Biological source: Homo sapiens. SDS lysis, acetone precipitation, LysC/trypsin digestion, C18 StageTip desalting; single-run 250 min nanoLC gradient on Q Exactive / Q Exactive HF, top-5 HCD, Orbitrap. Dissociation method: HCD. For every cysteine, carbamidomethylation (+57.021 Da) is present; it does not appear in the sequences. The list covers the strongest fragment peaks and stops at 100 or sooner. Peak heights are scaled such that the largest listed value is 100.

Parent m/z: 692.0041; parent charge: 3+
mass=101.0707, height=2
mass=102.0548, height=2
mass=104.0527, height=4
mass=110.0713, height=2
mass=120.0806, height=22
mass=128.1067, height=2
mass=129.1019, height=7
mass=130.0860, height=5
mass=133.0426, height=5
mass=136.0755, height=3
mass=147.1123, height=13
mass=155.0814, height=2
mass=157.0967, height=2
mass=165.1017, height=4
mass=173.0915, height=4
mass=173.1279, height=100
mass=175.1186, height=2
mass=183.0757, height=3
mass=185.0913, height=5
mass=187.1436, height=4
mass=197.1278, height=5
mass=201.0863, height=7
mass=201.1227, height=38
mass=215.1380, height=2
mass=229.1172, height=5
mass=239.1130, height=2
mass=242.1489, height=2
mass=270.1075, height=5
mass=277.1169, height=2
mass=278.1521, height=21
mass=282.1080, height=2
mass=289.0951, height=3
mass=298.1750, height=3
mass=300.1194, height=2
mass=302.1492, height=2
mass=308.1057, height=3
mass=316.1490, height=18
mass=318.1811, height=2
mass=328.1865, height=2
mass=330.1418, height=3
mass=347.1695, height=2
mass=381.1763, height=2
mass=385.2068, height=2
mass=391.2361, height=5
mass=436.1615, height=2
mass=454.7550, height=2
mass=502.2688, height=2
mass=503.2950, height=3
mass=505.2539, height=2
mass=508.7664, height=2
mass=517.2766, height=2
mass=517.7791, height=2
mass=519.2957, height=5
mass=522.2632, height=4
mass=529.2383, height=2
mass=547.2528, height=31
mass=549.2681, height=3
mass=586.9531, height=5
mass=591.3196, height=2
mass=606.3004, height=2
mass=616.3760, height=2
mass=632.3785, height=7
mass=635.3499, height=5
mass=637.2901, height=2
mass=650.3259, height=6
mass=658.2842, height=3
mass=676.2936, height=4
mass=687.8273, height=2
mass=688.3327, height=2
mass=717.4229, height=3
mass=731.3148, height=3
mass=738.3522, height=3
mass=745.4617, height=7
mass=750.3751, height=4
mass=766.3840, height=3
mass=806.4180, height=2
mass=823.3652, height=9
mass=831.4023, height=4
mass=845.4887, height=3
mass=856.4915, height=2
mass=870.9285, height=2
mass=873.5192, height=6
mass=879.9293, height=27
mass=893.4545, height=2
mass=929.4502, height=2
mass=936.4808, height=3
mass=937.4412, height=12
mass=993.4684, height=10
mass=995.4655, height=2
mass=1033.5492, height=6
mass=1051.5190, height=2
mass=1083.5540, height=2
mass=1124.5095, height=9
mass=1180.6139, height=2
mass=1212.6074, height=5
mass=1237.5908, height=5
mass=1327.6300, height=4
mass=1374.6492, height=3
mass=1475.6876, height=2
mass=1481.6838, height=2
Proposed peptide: SLDPSVTHLMGLFEPGDMK, confident
Modifications: none; Theoretical neutral mass: 2072.9911 Da; Bonds covered: 13 of 18; Order not shown by the fragments: S1-L2, S5-V6, G11-L12, P15-D17
What each peak is: 102.0548 (immonium E), 104.0527 (immonium M), 110.0713 (immonium H), 120.0806 (immonium F), 129.1019 (y1-H2O), 130.0860 (y1-NH3), 147.1123 (y1), 155.0814 (internal PG), 157.0967 (internal PS-CO), 173.1279 (a2), 185.0913 (internal PS), 201.1227 (b2), 229.1172 (internal LD), 239.1130 (internal TH), 270.1075 (internal PGD), 277.1169 (internal FE), 278.1521 (y2), 282.1080 (internal DPS-H2O), 300.1194 (internal DPS), 316.1490 (b3), 318.1811 (internal GLF), 330.1418 (y6-NH3++), 385.2068 (internal PSVT), 522.2632 (internal PSVTH), 529.2383 (y5-H2O), 547.2528 (y5), 586.9531 (y16+++), 635.3499 (internal PSVTHL), 658.2842 (y6-H2O), 676.2936 (y6), 687.8273 (y12++), 688.3327 (y12++ M+1), 738.3522 (y13++), 823.3652 (y7), 831.4023 (y15++), 870.9285 (y16-H2O++), 879.9293 (y16++), 937.4412 (y17++), 993.4684 (y9), 1124.5095 (y10), 1237.5908 (y11), 1374.6492 (y12), 1475.6876 (y13)